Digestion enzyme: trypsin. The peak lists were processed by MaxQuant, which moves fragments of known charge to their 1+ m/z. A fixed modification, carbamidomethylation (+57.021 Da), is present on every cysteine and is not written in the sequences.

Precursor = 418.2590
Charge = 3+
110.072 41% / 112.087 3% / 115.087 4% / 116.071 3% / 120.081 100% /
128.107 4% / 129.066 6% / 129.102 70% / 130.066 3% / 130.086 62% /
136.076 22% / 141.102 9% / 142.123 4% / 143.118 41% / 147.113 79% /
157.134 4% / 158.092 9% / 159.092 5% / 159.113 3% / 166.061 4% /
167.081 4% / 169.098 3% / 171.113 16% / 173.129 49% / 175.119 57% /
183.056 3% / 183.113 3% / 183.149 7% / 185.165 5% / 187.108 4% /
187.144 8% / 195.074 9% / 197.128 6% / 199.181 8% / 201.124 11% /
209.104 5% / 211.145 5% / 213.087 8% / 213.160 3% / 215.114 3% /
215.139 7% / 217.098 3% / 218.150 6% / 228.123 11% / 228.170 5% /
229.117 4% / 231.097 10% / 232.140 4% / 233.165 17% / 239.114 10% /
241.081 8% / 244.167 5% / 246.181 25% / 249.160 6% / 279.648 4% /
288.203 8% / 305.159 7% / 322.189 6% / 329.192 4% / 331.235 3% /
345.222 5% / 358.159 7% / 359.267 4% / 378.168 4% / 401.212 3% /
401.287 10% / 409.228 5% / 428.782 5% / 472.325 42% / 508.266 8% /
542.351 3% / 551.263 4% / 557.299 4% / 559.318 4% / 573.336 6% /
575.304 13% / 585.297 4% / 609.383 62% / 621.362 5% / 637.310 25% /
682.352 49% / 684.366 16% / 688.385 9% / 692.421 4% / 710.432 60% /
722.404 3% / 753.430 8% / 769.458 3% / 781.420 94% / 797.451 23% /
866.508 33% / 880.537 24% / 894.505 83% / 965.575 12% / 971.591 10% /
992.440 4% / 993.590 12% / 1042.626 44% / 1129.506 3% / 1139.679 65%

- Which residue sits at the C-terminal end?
  Lysine (K).

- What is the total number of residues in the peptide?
  The peptide has 11 residues.

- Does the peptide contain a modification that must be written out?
  None.

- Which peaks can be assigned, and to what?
  112.087	R-NH3 immonium
129.102	y_1-H2O
130.086	y_1-NH3
147.113	y_1
183.149	a_2
211.145	b_2
228.170	y_2-H2O
246.181	y_2
359.267	y_3
428.782	y_7++
682.352	int(PADRIE)
866.508	a_8
894.505	b_8
971.591	y_8
1042.626	y_9
1139.679	y_10

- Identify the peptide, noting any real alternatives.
  LPADRIEVLVK, probability 0.98

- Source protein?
  SFRICE_019075 (SFRICE_019075, A0A2H1W0F9, Spodoptera frugiperda), residues 769 to 779; number of other genes with the same peptide: 8.